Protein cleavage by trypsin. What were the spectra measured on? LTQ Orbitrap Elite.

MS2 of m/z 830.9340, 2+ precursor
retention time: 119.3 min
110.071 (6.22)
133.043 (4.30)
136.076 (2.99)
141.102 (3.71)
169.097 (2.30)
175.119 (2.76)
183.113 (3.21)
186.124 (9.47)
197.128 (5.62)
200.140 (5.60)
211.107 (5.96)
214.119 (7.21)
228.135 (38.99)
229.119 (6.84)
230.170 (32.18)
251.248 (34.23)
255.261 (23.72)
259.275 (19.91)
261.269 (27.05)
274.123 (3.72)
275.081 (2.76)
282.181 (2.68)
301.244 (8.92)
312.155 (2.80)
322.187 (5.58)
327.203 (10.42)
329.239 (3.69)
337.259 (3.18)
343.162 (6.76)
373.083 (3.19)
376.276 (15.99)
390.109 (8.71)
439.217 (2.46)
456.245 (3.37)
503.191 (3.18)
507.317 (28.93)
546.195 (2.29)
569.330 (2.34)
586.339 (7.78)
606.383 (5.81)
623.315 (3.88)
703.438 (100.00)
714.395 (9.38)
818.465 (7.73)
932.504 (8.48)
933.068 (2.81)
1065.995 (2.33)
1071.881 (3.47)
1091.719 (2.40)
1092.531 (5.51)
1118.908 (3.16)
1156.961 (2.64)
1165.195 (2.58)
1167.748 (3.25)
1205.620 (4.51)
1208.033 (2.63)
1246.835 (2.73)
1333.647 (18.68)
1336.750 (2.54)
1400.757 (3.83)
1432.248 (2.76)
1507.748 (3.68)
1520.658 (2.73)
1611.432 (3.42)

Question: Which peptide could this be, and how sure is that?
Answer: INVELC[Carbamidomethyl]NDPVMK[TMT6plex] [high, 99%]

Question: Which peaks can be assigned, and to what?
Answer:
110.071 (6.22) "?"
133.043 (4.30) "immonium C(cam)"
136.076 (2.99) "?"
141.102 (3.71) "?"
169.097 (2.30) "?"
175.119 (2.76) "?"
183.113 (3.21) "?"
186.124 (9.47) "internal NV-CO"
197.128 (5.62) "internal PV"
200.140 (5.60) "a_2"
211.107 (5.96) "b_2-NH3"
214.119 (7.21) "internal NV"
228.135 (38.99) "b_2"
229.119 (6.84) "internal VE"
230.170 (32.18) "cleaved tag"
251.248 (34.23) "?"
255.261 (23.72) "?"
259.275 (19.91) "?"
261.269 (27.05) "?"
274.123 (3.72) "internal LC[Carbamidomethyl]"
275.081 (2.76) "internal C[Carbamidomethyl]N"
282.181 (2.68) "?"
301.244 (8.92) "?"
312.155 (2.80) "internal DPV"
322.187 (5.58) "?"
327.203 (10.42) "b_3"
329.239 (3.69) "?"
337.259 (3.18) "?"
343.162 (6.76) "internal NVE"
373.083 (3.19) "?"
376.276 (15.99) "y_1"
390.109 (8.71) "internal C[Carbamidomethyl]ND"
439.217 (2.46) "b_4-NH3"
456.245 (3.37) "b_4"
503.191 (3.18) "internal LC[Carbamidomethyl]ND"
507.317 (28.93) "y_2"
546.195 (2.29) "?"
569.330 (2.34) "b_5"
586.339 (7.78) "?"
606.383 (5.81) "y_3"
623.315 (3.88) "?"
703.438 (100.00) "y_4"
714.395 (9.38) "?"
818.465 (7.73) "y_5"
932.504 (8.48) "y_6"
933.068 (2.81) "?"
1065.995 (2.33) "?"
1071.881 (3.47) "?"
1091.719 (2.40) "?"
1092.531 (5.51) "y_7"
1118.908 (3.16) "?"
1156.961 (2.64) "?"
1165.195 (2.58) "?"
1167.748 (3.25) "?"
1205.620 (4.51) "y_8"
1208.033 (2.63) "?"
1246.835 (2.73) "?"
1333.647 (18.68) "?"
1336.750 (2.54) "?"
1400.757 (3.83) "?"
1432.248 (2.76) "?"
1507.748 (3.68) "?"
1520.658 (2.73) "?"
1611.432 (3.42) "?"

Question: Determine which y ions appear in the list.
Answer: y1, y2, y3, y4, y5, y6, y7 and y8.

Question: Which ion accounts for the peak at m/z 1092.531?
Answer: The signal at m/z 1092.531 is annotated y_7: the last 7 residues (CNDPVMK), charge 1+.

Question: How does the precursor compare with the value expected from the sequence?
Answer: theoretical_mz=830.9336; error=+0.4 ppm.

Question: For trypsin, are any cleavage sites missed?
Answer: There are none.